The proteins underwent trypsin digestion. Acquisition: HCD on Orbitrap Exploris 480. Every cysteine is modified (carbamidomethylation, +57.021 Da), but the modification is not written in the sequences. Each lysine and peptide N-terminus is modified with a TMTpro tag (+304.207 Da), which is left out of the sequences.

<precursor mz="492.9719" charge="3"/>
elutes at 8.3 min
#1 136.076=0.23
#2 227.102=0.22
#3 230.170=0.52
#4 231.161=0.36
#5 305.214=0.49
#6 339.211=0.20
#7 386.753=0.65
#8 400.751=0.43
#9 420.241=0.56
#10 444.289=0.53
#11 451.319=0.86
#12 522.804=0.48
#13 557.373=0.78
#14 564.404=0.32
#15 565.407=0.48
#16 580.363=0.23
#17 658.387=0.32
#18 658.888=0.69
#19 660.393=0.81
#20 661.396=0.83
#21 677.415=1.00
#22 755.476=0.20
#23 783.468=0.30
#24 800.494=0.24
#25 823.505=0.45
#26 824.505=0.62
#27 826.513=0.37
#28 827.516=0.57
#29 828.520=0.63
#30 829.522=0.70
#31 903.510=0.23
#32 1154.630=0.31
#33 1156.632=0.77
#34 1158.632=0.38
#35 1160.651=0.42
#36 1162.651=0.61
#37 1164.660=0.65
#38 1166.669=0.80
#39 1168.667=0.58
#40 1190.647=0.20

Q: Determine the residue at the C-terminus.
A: K (lysine).

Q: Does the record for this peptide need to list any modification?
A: No modification to report.

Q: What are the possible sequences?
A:
1. RIPEPEK 99%

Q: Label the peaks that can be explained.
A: y3 = 677.42, y1 = 451.32, y3-NH3 = 660.39, b2-NH3 = 557.37, whole tag = 305.21, b4(2+) = 400.75, b1(2+) = 231.16, b4-NH3 = 783.47, b4 = 800.49, y2 = 580.36, y5 = 903.51, y3(2+) = 339.21

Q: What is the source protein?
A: Formin-like protein 1 (Fmnl1, Q9JL26), residues 457 to 463.

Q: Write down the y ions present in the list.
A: y1, y2, y3 and y5.

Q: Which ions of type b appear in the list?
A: b1 and b4.

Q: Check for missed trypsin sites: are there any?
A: 1 found, after R1.